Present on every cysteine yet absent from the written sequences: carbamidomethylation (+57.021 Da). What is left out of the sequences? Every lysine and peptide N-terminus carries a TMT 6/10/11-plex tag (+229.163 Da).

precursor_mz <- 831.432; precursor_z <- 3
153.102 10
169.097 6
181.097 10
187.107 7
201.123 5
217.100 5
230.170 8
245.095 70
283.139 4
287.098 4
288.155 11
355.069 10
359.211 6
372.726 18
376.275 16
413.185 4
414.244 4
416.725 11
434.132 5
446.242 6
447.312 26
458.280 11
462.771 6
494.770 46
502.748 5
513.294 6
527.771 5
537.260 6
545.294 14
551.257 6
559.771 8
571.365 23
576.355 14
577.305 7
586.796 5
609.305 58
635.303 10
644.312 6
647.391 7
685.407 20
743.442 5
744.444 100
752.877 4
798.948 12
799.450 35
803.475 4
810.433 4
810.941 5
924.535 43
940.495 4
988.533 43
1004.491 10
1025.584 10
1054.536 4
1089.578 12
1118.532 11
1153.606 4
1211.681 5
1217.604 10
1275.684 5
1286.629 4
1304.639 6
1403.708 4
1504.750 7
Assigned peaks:
mz,ion
169.097,internal-PA
187.107,internal-VS
201.123,internal-VT
217.100,internal-PM[Oxidation]-CO
230.170,tag ion
245.095,internal-PM[Oxidation]
287.098,internal-GDN
288.155,internal-SVT
359.211,b1
372.726,y5²⁺
376.275,y1
413.185,internal-PM[Oxidation]PA
414.244,y6-CH4SO²⁺
434.132,internal-NM[Oxidation]GD
446.242,y6²⁺
447.312,y2
458.280,b2
462.771,y7-CH4SO²⁺
494.770,y7²⁺
513.294,y8-CH4SO²⁺
545.294,y8²⁺
571.365,b3
576.355,y3
647.391,y4
685.407,b4
744.444,y5
924.535,y7-CH4SO
940.495,b7-CH4SO
988.533,y7
1004.491,b7
1025.584,y8-CH4SO
1054.536,b8-CH4SO
1089.578,y8
1118.532,b8
1153.606,b9-CH4SO
1211.681,y10-CH4SO
1217.604,b9
1275.684,y10
1286.629,b10-H2O
1304.639,b10
1403.708,b11
1504.750,b12
Candidate: EVLNM[Oxidation]GDNVSVTPM[Oxidation]PAEAK
Confidence in the match: 0.99
PTMs: oxidation on M5 and oxidation on M14
Molecular formula: C100[13C]8H180N24[15N]2O36S2
Share of listed intensity explained: 73%
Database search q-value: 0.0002
Protein: Uncharacterized protein (DQK91_02315, A0A6P1ZLU3)
Residues: 71-89
Observed mass: 2491.274 Da

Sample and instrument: Organism: Oceanidesulfovibrio marinus. Recorded for this sample: run type: fraction series; strain: CS1; material: cells. The digesting enzyme was trypsin. Fragmentation was carried out by HCD, with Q Exactive Plus as the instrument.